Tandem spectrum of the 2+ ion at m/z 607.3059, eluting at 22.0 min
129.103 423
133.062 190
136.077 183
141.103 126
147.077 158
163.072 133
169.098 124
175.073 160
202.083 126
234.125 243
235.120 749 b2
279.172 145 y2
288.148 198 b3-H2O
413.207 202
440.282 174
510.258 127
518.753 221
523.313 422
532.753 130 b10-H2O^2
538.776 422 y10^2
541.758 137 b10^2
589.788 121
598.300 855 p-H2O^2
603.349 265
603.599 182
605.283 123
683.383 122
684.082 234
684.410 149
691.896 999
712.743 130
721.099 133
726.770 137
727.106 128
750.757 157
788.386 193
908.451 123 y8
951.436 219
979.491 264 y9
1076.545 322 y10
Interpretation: HPAENGKSNFL - almost certain
Explained intensity: 35% | Cleavages seen: 5 of 10 | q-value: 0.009 | Protein match: Beta-2-microglobulin (B2M, P61769) | Residues whose order the peaks leave open: E4-N9

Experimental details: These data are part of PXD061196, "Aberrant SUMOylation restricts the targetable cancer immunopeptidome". Species: Homo sapiens. Protease: none. The instrument in this experiment was Q Exactive; ions were fragmented by HCD.